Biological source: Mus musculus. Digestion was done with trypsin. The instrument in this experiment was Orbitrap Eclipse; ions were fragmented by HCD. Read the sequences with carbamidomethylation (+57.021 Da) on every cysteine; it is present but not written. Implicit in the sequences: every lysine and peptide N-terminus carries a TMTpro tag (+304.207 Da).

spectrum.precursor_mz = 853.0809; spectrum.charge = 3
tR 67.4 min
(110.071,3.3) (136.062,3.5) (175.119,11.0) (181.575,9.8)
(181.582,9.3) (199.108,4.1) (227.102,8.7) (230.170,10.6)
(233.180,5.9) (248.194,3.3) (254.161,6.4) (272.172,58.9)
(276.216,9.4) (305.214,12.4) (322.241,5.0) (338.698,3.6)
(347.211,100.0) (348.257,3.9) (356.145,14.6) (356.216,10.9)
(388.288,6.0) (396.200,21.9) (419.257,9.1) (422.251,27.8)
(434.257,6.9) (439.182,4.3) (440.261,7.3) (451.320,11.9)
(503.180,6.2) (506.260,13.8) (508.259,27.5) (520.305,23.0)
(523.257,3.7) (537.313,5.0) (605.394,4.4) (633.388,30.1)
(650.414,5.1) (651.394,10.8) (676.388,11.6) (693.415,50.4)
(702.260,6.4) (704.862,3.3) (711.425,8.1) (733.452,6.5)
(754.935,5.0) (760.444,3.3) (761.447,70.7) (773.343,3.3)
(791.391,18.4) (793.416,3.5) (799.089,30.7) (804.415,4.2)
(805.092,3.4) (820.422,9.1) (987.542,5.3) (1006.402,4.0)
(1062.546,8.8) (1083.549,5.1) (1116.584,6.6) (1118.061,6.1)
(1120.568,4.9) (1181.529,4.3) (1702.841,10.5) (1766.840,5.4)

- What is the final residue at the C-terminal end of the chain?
  Residue: arginine (R).

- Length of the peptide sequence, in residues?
  The peptide is 19 residues long.

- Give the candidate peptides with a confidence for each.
  #1 NTLQPEEM[Oxidation]LSTSDPRVS[Phospho]PR	0.99

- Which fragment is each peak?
  175.119 y1 | 199.108 internal-PE-CO | 227.102 internal-PE | 254.161 y2-H2O | 272.172 y2 | 305.214 whole tag | 347.211 y6-H3PO4^2 | 356.145 internal-PEE | 396.200 y6^2 | 419.257 b1 | 440.261 y4-H3PO4 | 503.180 internal-PEEM[Oxidation] | 520.305 b2 | 605.394 a3 | 633.388 b3 | 693.415 y6-H3PO4 | 733.452 a4 | 761.447 b4 | 791.391 y6 | 820.422 prec-H3PO4^3 | 987.542 b6 | 1083.549 y10-H3PO4 | 1116.584 b7 | 1181.529 y10 | 1702.841 b13-CH4SO | 1766.840 b13

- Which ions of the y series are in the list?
  y1, y2, y6 and y10.

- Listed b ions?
  b1, b2, b3, b4, b6, b7 and b13.

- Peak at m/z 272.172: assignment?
  What appears at m/z 272.172 is y2, namely the last 2 residues (PR), charge 1+.

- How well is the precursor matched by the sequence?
  The theoretical m/z is 853.0811, which gives an error of -0.3 ppm.